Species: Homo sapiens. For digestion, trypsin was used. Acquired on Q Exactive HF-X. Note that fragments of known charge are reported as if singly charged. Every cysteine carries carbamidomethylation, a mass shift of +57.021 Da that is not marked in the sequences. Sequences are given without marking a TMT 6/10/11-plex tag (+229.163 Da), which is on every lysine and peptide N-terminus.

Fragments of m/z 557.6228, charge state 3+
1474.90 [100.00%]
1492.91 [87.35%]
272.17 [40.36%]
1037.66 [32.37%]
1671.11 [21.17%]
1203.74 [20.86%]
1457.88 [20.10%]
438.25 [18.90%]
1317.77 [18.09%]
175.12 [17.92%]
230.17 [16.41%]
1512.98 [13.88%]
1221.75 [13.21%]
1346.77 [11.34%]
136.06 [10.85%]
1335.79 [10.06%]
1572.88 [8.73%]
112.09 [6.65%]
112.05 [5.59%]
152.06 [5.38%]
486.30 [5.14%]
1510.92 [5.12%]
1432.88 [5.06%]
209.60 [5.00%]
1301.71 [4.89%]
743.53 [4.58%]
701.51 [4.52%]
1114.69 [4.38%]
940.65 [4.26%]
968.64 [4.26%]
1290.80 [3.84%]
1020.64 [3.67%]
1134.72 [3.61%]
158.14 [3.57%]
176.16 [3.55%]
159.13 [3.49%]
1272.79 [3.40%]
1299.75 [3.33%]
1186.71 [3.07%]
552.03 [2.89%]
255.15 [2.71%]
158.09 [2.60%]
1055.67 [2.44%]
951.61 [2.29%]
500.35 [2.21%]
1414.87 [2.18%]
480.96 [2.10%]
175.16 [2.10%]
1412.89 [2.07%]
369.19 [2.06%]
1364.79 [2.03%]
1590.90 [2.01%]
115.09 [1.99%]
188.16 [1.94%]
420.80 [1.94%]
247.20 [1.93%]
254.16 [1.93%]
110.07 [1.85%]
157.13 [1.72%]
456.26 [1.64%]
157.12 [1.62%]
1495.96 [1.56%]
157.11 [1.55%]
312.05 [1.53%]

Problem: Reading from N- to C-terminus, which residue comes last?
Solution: R, that is, arginine.

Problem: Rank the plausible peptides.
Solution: KRPQS[Phospho]PS[Phospho]PR 99%

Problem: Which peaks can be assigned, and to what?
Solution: y1 175.12, y2 272.17, b2 743.53, b3++ 420.80, b4 968.64, y1-H2O 157.11, y1-NH3 158.09, y2-H2O 254.16, y2-NH3 255.15, y4-H3PO4 438.25, b4-NH3 951.61, b5-H3PO4 1037.66, b6-H3PO4 1134.72, b7-H3PO4 1301.71, a4 940.65, R-NH3 immonium 112.09, whole tag 230.17

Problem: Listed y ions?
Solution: y1 and y2.